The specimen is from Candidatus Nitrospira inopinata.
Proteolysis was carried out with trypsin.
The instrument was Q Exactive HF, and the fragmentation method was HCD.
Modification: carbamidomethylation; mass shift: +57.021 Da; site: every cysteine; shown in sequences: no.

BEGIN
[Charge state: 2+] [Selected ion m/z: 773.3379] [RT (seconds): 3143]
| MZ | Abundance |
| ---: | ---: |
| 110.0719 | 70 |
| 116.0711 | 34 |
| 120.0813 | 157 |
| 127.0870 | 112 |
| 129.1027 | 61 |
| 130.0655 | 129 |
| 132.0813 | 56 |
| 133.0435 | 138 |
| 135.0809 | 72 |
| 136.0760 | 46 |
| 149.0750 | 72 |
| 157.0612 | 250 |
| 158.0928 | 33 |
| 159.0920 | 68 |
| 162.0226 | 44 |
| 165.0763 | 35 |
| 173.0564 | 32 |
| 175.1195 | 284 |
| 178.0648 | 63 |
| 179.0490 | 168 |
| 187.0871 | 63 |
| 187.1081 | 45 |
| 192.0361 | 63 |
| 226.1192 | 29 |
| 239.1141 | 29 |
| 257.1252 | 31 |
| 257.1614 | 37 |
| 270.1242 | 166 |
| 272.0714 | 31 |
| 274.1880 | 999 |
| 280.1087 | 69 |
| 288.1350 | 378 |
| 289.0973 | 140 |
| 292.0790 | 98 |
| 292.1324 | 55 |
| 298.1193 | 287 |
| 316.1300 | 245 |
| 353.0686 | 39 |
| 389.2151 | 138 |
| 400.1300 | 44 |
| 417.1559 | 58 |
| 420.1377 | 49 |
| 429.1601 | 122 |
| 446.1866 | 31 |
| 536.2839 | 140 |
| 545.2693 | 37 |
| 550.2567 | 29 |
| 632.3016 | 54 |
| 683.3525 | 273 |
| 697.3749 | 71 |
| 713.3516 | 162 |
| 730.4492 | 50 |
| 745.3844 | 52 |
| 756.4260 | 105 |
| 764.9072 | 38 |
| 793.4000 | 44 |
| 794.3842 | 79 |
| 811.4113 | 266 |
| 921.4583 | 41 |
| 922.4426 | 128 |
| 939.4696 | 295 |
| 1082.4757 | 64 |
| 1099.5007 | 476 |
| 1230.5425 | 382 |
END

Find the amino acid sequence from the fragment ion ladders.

The precursor's neutral mass is 1544.661 Da, given m/z 773.3379 and charge 2+.

y ladder, starting at 19.018 for water plus a proton, read from the C-terminus:
y1 175.1195: +156.1017 = R
y2 274.1880: +99.0685 = V
y3 389.2151: +115.0271 = D
y4 536.2839: +147.0688 = F
y5 683.3525: +147.0686 = F
y6 811.4113: +128.0588 = Q
y7 939.4696: +128.0583 = Q
y8 1099.5007: +160.0311 = C(+57.02)
y9 1230.5425: +131.0418 = M
Between the last y ion and the whole peptide (MH+): 315.13 = a gap that could be E + W

These steps get as far as <gap 315.13>MCQQFFDVR, leaving the gaps open.

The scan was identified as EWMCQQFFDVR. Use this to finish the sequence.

315.13 Da is EW, whose residues add up to 315.122.
Peptide mass: 1544.654 Da (calculated).

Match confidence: 99%
Peaks accounted for:
* 120.08 = immonium F
* 133.04 = immonium C(cam)
* 158.09 = y1-NH3
* 159.09 = immonium W
* 175.12 = y1
* 257.13 = internal QQ
* 257.16 = y2-NH3
* 274.19 = y2
* 288.14 = a2
* 289.10 = internal CQ
* 292.08 = internal MC
* 298.12 = b2-H2O
* 316.13 = b2
* 389.22 = y3
* 417.16 = internal CQQ
* 420.14 = internal MCQ
* 429.16 = b3-H2O
* 536.28 = y4
* 550.26 = y8++
* 683.35 = y5
* 793.40 = y6-H2O
* 794.38 = y6-NH3
* 811.41 = y6
* 921.46 = y7-H2O
* 922.44 = y7-NH3
* 939.47 = y7
* 1082.48 = y8-NH3
* 1099.50 = y8
* 1230.54 = y9